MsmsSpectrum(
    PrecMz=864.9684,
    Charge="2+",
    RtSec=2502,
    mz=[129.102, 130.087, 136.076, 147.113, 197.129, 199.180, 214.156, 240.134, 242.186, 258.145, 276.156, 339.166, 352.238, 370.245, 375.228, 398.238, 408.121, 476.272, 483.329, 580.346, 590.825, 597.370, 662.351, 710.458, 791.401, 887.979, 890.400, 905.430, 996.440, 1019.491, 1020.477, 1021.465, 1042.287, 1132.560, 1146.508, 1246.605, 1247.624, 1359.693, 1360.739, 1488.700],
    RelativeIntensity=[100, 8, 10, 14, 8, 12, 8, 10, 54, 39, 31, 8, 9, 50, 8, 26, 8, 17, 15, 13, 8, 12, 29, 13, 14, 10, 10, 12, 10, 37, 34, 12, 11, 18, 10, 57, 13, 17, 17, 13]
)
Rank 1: LKQINLNNEWTVEK
Reliability: firm
Could also be: n/a
Modified residues: none
Precursor error: +0.9 ppm
Measured neutral mass: 1727.922 Da
Order not fixed by the main ion series: L1-K2
Assignments: 147.113: y1, 276.156: y2, 375.228: y3, 476.272: y4, 662.351: y5, 791.401: y6, 905.430: y7, 1019.491: y8, 1132.560: y9, 1246.605: y10, 1359.693: y11, 242.186: b2, 370.245: b3, 483.329: b4, 597.370: b5, 710.458: b6, 129.102: y1-H2O, 130.087: y1-NH3, 258.145: y2-H2O, 352.238: b3-H2O, 580.346: b5-NH3

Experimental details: Derived from Homo sapiens. The digest was prepared with trypsin. The fragments were produced by HCD.